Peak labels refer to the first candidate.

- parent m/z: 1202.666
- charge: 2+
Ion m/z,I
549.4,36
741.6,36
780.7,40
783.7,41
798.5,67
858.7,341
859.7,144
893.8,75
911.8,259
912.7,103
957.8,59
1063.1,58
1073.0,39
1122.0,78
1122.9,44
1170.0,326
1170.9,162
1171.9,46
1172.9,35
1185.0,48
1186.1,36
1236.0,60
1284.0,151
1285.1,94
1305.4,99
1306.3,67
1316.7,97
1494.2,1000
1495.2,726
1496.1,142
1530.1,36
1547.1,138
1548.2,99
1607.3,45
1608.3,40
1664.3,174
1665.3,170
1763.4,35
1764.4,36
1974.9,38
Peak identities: 549.4 [y5] | 858.7 [y8 +PVI] | 957.8 [y9 +V] | 1073.0 [y10 +D] | 1170.0 [y11 +P] | 1284.0 [y12 +N] | 1494.2 [y14 +PI] | 1607.3 [y15 +L] | 1664.3 [y16 +G] | 1763.4 [y17 +V] | 741.6 [b7] | 798.5 [b8 +G] | 911.8 [b9 +L] | 1122.0 [b11 +PI] | 1236.0 [b12 +N] | 1547.1 [b15 +PDV] | 780.7 [b8-H2O] | 893.8 [b9-H2O] | 1530.1 [b15-NH3] | 859.7 [y8 M+1] | 912.7 [b9 M+1] | 1122.9 [b11 M+1] | 1170.9 [y11 M+1] | 1285.1 [y12 M+1] | 1495.2 [y14 M+1] | 1548.2 [b15 M+1] | 1608.3 [y15 M+1] | 1665.3 [y16 M+1] | 1764.4 [y17 M+1]
Candidates:
1. EALQAEVGLPINPDVPVIGFIGR | probable, 90%
Molecular formula: C110H178N28O32
Calculated monoisotopic mass: 2403.3162 Da
Intensity explained: 87%
Backbone bonds with an ion: 10 of 22
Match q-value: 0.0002
Protein: Starch synthase, chloroplastic/amyloplastic (GBSS, D8RTS9)
Precursor neutral mass: 2403.317 Da

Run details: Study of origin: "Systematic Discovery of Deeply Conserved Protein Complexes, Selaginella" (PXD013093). Organism of origin: Selaginella moellendorffii. The sample: run type: fraction series; material: green tissue; extract: native protein extract, size exclusion chromatography; fraction: SEC fraction 23. The proteins were cleaved with trypsin. Mass spectrometer used: Orbitrap Fusion Lumos. Fragment masses are of low resolution, good to about 0.5 m/z.